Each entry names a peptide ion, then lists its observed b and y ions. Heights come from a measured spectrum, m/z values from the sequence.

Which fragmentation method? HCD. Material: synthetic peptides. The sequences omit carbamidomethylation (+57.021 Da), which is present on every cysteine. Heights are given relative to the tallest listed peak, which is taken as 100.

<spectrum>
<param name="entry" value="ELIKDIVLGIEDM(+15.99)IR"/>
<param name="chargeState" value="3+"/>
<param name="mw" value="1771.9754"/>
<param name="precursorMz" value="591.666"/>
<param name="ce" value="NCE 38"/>
<mz>175.119 243.134 288.203 356.218 396.700 435.238 484.313 550.265 599.340 679.308 712.424 792.392 811.492 849.413 924.576 962.498 981.598</mz>
<y>25 26 12 8 2 18 2 44 32 100 39 14 22 60 1 12 9</y>
<label>"y1" "b2" "y2" "b3" "y6^2+" "y3" "b4" "y4" "b5" "y5" "b6" "y6" "b7" "y7" "b8" "y8" "b9"</label>
</spectrum>

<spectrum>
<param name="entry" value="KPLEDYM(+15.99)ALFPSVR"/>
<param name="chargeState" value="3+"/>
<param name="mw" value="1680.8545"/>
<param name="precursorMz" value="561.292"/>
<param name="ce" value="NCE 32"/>
<mz>175.119 226.155 229.640 274.187 303.174 339.239 361.219 373.690 447.207 458.272 468.282 482.726 583.309 605.341 718.425 746.372 789.462 893.407 964.444 1077.529</mz>
<y>7 1 18 1 6 2 8 2 17 100 2 6 8 73 15 27 16 10 26 8</y>
<label>"y1" "b2" "y4^2+" "y2" "y5^2+" "b3" "y3" "b6^2+" "b7^2+" "y4" "b4" "b8^2+" "b5" "y5" "y6" "b6" "y7" "b7" "b8" "b9"</label>
</spectrum>

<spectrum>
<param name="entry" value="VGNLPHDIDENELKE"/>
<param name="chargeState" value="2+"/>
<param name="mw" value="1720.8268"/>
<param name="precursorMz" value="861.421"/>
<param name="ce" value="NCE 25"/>
<mz>271.140 276.155 384.224 389.239 667.305 669.812 726.354 761.368 787.894 846.447 876.395 961.474 1104.505 1333.602 1338.617 1446.686</mz>
<y>75 62 38 25 38 88 12 12 12 12 12 12 12 38 100 50</y>
<label>"b3" "y2" "b4" "y3" "b12^2+" "y11^2+" "y12^2+" "y6" "b14^2+" "b8" "y7" "b9" "y9" "b12" "y11" "b13"</label>
</spectrum>

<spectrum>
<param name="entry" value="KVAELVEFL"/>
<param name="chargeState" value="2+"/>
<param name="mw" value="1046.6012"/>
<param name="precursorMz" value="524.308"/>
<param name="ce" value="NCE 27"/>
<mz>132.102 279.170 299.208 320.705 385.226 408.213 428.250 507.281 541.334 640.403 769.445 916.514</mz>
<y>38 57 2 3 5 4 5 1 17 31 100 42</y>
<label>"y1" "y2" "b3" "b6^2+" "b7^2+" "y3" "b4" "y4" "b5" "b6" "b7" "b8"</label>
</spectrum>

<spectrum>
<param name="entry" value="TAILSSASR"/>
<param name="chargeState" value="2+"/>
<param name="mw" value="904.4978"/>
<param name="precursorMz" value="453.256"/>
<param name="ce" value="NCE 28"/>
<mz>173.092 175.119 262.151 286.176 333.188 367.214 399.260 420.220 507.252 620.336 733.420 804.457</mz>
<y>41 2 1 31 3 4 3 15 94 100 47 4</y>
<label>"b2" "y1" "y2" "b3" "y3" "y7^2+" "b4" "y4" "y5" "y6" "y7" "y8"</label>
</spectrum>

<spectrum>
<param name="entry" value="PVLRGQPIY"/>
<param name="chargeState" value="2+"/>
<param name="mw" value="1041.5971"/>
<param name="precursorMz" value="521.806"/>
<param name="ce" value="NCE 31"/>
<mz>182.081 197.128 295.165 326.200 374.727 392.218 431.269 466.314 523.335 651.394 733.399 846.483 861.531 945.552</mz>
<y>16 7 1 43 100 9 8 2 1 68 1 10 12 3</y>
<label>"y1" "b2" "y2" "b6^2+" "b7^2+" "y3" "b8^2+" "b4" "b5" "b6" "y6" "y7" "b8" "y8"</label>
</spectrum>

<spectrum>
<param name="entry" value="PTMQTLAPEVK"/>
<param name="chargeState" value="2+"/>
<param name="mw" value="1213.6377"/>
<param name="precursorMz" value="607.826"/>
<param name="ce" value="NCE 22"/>
<mz>147.113 199.108 246.181 330.148 375.224 443.256 458.207 472.277 508.776 543.314 559.254 656.398 672.339 743.376 757.445 885.504 969.471 1016.544 1068.539 1117.592</mz>
<y>22 63 53 19 2 2 43 96 22 60 21 47 28 57 72 54 41 100 14 44</y>
<label>"y1" "b2" "y2" "b3" "y3" "y8^2+" "b4" "y4" "y9^2+" "y5" "b5" "y6" "b6" "b7" "y7" "y8" "b9" "y9" "b10" "y10"</label>
</spectrum>